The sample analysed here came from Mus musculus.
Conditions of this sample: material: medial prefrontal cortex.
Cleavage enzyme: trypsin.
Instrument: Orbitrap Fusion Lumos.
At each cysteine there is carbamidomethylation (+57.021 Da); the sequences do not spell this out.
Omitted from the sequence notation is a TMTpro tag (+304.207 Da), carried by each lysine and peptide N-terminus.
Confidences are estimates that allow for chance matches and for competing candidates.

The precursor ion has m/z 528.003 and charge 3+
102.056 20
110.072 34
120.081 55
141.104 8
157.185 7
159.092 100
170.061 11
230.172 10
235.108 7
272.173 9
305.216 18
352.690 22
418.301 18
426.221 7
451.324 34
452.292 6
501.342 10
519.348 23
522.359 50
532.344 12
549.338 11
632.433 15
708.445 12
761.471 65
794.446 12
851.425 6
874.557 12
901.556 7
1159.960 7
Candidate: LTLELWAK
Confidence: very high
PTMs: only the fixed ones; Molecular formula: C63[13C]14H126N12[15N]4O18; Theoretical neutral mass: 1580.9787 Da; Intensity explained: 62%; Bond coverage: 7 of 7; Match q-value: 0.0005; Protein's organism: Mus musculus; Residues whose order the peaks leave open: none
Peaks accounted for: E immonium at 102.056; W immonium at 159.092; whole tag at 305.216; b1 at 418.301; y1 at 451.324; b2-H2O at 501.342; b2 at 519.348; y2 at 522.359; b3 at 632.433; y3 at 708.445; b4 at 761.471; b5 at 874.557